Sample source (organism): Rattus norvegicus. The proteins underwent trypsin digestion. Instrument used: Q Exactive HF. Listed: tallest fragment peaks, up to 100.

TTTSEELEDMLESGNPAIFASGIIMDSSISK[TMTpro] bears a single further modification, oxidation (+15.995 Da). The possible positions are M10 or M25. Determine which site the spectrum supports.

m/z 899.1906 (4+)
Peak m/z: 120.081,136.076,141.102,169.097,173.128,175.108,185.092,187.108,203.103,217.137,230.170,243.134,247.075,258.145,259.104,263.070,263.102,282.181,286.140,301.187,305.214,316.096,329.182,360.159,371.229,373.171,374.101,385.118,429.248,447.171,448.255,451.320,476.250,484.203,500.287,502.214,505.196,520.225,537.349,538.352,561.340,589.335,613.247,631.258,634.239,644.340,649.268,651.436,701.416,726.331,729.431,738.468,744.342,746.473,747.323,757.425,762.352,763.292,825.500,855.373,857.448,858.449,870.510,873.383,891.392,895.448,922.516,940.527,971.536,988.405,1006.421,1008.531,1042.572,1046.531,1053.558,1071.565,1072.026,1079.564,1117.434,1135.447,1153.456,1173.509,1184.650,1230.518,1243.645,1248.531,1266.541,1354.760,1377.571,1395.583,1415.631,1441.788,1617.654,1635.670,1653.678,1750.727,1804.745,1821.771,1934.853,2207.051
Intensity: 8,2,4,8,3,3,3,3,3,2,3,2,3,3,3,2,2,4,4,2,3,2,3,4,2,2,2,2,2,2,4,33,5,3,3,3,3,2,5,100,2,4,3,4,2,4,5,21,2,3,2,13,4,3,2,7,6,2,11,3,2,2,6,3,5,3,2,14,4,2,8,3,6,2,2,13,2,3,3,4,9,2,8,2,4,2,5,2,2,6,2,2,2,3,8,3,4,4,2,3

M10 is the modified position, so the peptide reads TTTSEELEDM[Oxidation]LESGNPAIFASGIIMDSSISK[TMTpro]. Localization to M10 is in line with y7 at 1071.565, b10 at 1153.456 and y8 at 1184.650; localization to M25 is not.

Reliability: 0.99
Ion assignments:
538.352	y2
451.320	y1
651.436	y3
940.527	y6
1071.565	y7
738.468	y4
825.500	y5
1153.456	b10
1006.421	b9
1184.650	y8
1653.678	b15
120.081	Imm-F
169.097	int. PA
1395.583	b12
762.352	b7
649.268	b6
891.392	b8
1266.541	b11
744.342	b7-H2O
631.258	b6-H2O
360.159	int. IMD
282.181	int. PAI
1135.447	b10-H2O
1804.745	b17-NH3
1821.771	b17
141.102	int. PA-CO
286.140	b3-H2O
873.383	b8-H2O
505.196	int. LEDM[Oxidation]
502.214	b5-H2O
203.103	b2
258.145	int. SGI
247.075	int. MD
1750.727	b16
185.092	b2-H2O
175.108	a2
500.287	int. PAIFA
259.104	int. SGN
305.214	cleaved tag
329.182	int. ASGI
1635.670	b15-H2O
988.405	b9-H2O
1053.558	y7-H2O
1377.571	b12-H2O
263.070	int. DM[Oxidation]
922.516	y15++
1354.760	y10
520.225	b5
1248.531	b11-H2O
429.248	int. PAIF
373.171	b4-H2O
1441.788	y11
447.171	int. TSEE
1934.853	b18
371.229	int. SGII
243.134	int. EL